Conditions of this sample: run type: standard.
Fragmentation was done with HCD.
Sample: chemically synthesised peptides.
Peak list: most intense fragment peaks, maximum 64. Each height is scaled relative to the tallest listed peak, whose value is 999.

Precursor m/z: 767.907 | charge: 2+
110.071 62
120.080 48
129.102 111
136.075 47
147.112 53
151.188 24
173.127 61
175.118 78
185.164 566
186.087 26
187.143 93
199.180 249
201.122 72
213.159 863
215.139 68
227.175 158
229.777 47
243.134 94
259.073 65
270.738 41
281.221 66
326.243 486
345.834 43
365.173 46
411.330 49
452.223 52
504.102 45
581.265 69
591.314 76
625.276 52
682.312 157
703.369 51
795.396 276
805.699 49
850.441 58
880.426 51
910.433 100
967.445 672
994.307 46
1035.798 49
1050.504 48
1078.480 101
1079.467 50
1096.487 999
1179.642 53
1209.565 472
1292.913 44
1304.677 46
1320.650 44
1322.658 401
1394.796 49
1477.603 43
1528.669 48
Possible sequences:
#1 IVLIEGDLTENYR (prob. 99%)
Molecular formula: C68H111N17O23; Precursor neutral mass: 1533.799 Da; Order not fixed by the main ion series: I1-V2, G6-D7, N11-Y12
Peak identities:
  175.118 y1 +R
  452.223 y3 +NY
  581.265 y4 +E
  682.312 y5 +T
  795.396 y6 +L
  967.445 y8 +GD
  1096.487 y9 +E
  1209.565 y10 +I
  1322.658 y11 +L
  213.159 b2 +IV
  326.243 b3 +L
  1078.480 y9-18
  1079.467 y9-17
  185.164 a2
  187.143 internal LT-28
  199.180 internal LI-28
  215.139 internal LT
  227.175 internal LI
  243.134 internal IE
  136.075 Y immonium